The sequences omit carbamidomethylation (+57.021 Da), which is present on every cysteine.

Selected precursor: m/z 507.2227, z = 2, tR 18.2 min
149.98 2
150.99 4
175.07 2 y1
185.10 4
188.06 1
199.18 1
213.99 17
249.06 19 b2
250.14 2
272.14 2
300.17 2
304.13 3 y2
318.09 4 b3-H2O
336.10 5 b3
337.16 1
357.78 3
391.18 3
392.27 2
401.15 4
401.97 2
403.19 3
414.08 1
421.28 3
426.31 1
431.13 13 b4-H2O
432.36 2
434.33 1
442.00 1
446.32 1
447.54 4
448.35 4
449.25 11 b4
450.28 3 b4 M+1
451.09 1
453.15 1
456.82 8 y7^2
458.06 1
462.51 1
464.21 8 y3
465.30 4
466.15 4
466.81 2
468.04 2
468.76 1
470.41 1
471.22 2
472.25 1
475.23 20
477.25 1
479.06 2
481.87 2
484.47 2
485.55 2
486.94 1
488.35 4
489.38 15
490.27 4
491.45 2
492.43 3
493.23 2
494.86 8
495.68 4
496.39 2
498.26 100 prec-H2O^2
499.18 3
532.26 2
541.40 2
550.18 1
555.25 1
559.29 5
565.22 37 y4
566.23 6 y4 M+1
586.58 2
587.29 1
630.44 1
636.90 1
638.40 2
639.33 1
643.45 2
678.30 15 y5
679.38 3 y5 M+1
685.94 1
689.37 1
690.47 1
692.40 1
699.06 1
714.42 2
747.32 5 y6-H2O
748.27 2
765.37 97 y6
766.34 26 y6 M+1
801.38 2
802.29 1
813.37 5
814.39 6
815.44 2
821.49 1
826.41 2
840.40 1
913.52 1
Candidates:
* TM[+15.9949]SITCER, 99%
Modified residues: oxidation on M2 | Error: -0.9 ppm | Cleavages seen: 7 of 7 | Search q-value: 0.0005

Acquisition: Species sampled: Mycobacterium tuberculosis variant bovis BCG. The proteomes of membrane vesicles (extracellular vesicles) from Mycobacterium bovis BCG were compared between two culture conditions: static culture in Sauton's medium, used for vaccine production, and planktonic culture in Mueller-Hinton II broth. Two samples came from each condition. Conditions of this sample: strain: BCG; material: membrane vesicles; extract: SDS-PAGE in-gel tryptic digest. Digested with trypsin. Data were collected on LTQ Orbitrap Velos Pro. The fragment scans are low resolution (about ±0.5 m/z).